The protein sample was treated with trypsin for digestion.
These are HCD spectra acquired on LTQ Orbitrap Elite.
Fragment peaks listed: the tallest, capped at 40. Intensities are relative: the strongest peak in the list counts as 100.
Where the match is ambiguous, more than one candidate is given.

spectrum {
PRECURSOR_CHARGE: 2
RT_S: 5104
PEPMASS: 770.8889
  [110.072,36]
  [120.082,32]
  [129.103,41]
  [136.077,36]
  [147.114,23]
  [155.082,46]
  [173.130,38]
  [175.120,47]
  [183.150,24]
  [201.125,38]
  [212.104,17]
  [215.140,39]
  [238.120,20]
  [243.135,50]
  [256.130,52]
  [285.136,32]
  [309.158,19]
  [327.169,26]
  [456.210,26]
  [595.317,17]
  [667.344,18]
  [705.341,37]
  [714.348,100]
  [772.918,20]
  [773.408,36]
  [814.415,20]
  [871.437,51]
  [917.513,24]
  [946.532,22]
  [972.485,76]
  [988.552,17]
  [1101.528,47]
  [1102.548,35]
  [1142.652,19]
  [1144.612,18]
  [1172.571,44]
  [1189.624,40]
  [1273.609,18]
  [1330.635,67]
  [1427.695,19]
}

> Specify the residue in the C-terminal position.
Arginine, symbol R.

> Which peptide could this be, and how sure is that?
IPGTAETGFSEIYR
Est. probability: 0.99

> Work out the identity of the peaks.
714.35 = y13 2+, 972.49 = y8, 1330.64 = y12, 256.13 = internal-PGT, 871.44 = y7, 243.14 = internal-EI, 1101.53 = y9, 175.12 = y1, 155.08 = internal-PG, 1172.57 = y10, 215.14 = internal-EI-CO, 705.34 = y13-H2O 2+, 136.08 = Y immonium, 120.08 = F immonium, 327.17 = internal-PGTA, 456.21 = internal-PGTAE, 183.15 = a2, 238.12 = internal-PGT-H2O, 814.42 = y6, 1427.70 = y13, 667.34 = y5, 1273.61 = y11

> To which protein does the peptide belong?
Faa2-3p (FAA2-3, A0A1D8PRJ9), residues 52 to 65.

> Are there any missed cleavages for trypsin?
None.

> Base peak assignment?
m/z 714.348 is labelled y13 2+, which refers to the last 13 residues (PGTAETGFSEIYR), charge 2+.